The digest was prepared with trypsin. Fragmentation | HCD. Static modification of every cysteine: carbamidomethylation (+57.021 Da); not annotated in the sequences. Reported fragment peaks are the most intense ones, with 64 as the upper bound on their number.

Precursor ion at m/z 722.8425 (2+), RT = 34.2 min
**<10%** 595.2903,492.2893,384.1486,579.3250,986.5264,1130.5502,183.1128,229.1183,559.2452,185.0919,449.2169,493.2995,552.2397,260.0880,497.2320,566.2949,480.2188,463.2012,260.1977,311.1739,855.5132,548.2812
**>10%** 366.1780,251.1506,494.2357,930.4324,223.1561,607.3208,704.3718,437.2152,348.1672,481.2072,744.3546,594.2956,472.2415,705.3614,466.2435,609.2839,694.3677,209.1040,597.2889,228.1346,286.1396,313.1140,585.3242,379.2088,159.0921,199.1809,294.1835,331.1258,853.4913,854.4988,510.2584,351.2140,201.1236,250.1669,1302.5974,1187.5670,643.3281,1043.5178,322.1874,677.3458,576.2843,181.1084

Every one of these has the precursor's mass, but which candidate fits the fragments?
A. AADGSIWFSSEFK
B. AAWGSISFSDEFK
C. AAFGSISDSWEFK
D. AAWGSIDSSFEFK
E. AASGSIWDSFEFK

(A)

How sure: 99%
Fragment annotation:
294.18: y2 +FK
510.26: y4 +SE
597.29: y5 +S
744.35: y6 +F
930.43: y7 +W
1043.52: y8 +I
1130.55: y9 +S
1187.57: y10 +G
594.30: y10++
1302.60: y11 +D
384.15: b5-H2O
497.23: b6-H2O
159.09: imm(W)